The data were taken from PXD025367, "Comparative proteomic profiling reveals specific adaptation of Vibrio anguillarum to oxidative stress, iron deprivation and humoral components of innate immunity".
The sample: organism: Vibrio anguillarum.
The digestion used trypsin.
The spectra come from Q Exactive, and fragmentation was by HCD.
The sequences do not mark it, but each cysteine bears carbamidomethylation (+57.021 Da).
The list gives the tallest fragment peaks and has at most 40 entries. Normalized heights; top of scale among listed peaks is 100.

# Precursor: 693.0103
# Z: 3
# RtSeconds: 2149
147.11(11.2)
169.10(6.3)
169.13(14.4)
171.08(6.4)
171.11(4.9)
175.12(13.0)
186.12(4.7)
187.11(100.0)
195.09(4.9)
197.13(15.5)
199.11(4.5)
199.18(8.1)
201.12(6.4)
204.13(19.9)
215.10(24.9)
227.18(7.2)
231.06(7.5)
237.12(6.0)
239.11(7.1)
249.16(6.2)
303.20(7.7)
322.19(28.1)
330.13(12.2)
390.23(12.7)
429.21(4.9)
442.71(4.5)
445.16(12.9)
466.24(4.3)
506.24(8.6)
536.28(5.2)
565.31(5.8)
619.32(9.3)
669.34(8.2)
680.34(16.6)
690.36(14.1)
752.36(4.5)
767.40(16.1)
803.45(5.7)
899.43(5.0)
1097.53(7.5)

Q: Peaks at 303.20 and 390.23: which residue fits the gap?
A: Gap 87.03: serine (S), residue mass 87.03.

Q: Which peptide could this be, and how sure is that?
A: DVDDVPVYGHCVAFISVGK
Estimated confidence: confident, 99%

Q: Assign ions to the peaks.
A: 147.11 = y1, 169.13 = int(VP-CO), 171.11 = int(VA), 186.12 = y2-H2O, 187.11 = a2, 195.09 = int(GH), 197.13 = int(VP), 201.12 = int(IS), 204.13 = y2, 215.10 = b2, 231.06 = int(DD), 303.20 = y3, 330.13 = b3, 390.23 = y4, 445.16 = b4, 669.34 = y12²⁺, 767.40 = y14²⁺

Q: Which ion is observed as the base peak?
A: The peak at m/z 187.11 is a2: the first 2 residues (DV), charge 1+, minus CO.

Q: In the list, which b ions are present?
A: b2, b3 and b4.

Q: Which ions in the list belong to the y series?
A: y1, y2, y3, y4, y12 and y14.

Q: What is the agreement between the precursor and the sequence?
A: Calc. m/z 693.0068, error +5.0 ppm.